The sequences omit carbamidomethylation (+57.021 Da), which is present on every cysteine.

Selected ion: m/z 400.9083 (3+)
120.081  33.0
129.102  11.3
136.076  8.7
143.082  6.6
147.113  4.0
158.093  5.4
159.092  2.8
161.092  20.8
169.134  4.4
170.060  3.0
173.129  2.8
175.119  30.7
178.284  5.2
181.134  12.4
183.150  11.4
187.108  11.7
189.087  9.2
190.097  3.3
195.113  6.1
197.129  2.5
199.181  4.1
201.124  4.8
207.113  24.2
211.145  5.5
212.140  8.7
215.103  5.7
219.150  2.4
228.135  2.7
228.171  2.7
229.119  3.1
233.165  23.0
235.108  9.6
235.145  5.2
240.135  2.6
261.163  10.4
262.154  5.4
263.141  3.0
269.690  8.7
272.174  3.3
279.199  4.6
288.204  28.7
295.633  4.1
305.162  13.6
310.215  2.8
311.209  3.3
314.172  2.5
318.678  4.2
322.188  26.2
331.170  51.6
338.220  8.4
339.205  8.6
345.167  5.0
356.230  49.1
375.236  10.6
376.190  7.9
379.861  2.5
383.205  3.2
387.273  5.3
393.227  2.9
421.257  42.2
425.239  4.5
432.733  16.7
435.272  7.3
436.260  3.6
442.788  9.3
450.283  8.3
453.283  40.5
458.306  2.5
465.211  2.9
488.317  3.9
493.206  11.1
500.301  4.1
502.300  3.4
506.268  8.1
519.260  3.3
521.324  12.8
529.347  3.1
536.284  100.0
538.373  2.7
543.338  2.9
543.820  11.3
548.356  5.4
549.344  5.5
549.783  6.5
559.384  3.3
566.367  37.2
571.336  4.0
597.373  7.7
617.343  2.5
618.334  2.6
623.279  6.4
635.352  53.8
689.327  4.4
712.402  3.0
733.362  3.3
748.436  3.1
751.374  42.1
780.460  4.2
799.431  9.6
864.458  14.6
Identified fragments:
| m/z | ion |
|---|---|
| 175.119 | y(1) |
| 322.188 | y(2) |
| 421.257 | y(3) |
| 536.284 | y(4) |
| 635.352 | y(5) |
| 748.436 | y(6) |
| 228.171 | b(2) |
| 356.230 | b(3) |
| 453.283 | b(4) |
| 566.367 | b(5) |
| 780.460 | b(7) |
| 158.093 | y(1)-NH3 |
| 305.162 | y(2)-NH3 |
| 519.260 | y(4)-NH3 |
| 617.343 | y(5)-H2O |
| 211.145 | b(2)-NH3 |
| 338.220 | b(3)-H2O |
| 339.205 | b(3)-NH3 |
| 435.272 | b(4)-H2O |
| 436.260 | b(4)-NH3 |
| 548.356 | b(5)-H2O |
| 549.344 | b(5)-NH3 |
| 538.373 | a(5) |
| 187.108 | internal VD-CO |
| 215.103 | internal VD |
| 228.135 | internal VQ |
| 310.215 | internal PLV |
| 314.172 | internal VDV |
| 425.239 | internal PLVD |
| 120.081 | imm F |
Peptide: KVQPLVDVFR
Estimated confidence: almost certain, 99%
Mods: none
Monoisotopic mass: 1199.7026 Da
Precursor mass error: +0.4 ppm
Share of listed intensity explained: 48%
Bond coverage: 8 of 9
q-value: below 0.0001
Taxon: Mus musculus
Likely co-fragmented peptide: VRPFAVAAVLR/3 at m/z 400.25, with y(2) 288.204, y(3) 387.273, y(4) 458.306, b(4) 500.301, y(5) 529.347, b(5) 571.336

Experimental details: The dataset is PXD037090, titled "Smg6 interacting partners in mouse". The sample under study is from Mus musculus. Experimental condition: material: chromatoid body from testis; genotype: control (Smg6 floxed, Ngn3-Cre negative); extract: DDX4 immunoprecipitation (chromatoid body isolation). Enzyme used for proteolysis: trypsin. Precursors were fragmented using HCD; instrument: LTQ Orbitrap Elite.